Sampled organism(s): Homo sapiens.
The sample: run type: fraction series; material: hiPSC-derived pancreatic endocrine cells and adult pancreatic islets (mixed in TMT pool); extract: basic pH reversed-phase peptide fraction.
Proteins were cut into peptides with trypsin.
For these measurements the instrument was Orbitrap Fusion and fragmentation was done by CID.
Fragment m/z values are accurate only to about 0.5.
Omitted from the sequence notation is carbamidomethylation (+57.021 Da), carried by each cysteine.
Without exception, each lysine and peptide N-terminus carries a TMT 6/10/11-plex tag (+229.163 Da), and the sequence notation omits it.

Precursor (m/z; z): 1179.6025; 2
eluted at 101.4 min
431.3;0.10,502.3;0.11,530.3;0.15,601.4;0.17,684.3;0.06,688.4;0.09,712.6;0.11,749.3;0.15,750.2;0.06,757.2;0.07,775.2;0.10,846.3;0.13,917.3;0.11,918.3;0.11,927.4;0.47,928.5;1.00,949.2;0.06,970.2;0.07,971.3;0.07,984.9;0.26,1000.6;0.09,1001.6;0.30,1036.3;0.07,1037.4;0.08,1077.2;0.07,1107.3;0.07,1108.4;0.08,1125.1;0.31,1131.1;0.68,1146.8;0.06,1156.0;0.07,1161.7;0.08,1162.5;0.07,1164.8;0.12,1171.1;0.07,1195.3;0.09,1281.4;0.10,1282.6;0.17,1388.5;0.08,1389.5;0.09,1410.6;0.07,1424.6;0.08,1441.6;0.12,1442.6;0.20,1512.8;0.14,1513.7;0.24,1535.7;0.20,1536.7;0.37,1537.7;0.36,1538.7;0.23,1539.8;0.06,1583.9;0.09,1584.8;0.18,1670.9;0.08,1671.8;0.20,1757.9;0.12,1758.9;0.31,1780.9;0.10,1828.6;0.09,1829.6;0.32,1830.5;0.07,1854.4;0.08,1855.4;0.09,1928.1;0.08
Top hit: SNVASSAACSSASSLGLGLAYR
Est. probability: 0.99
Next best: none
PTMs: only the fixed ones
Formula: C95[13C]4H165N28[15N]O35S
Precursor mass error: +2.4 ppm
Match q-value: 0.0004
Source protein: Alpha-internexin (INA, Q16352)
Location: 46-67
Stretches of unproven order: S1-N2, C9-R22
Peak identities: 1441.6 is y14, 1512.8 is y15 +A, 1583.9 is y16 +A, 1670.9 is y17 +S, 1757.9 is y18 +S, 1928.1 is y20 +VA, 431.3 is b2 +SN, 530.3 is b3 +V, 601.4 is b4 +A, 688.4 is b5 +S, 1424.6 is y14-NH3, 712.6 is y14-H2O(2+), 502.3 is a3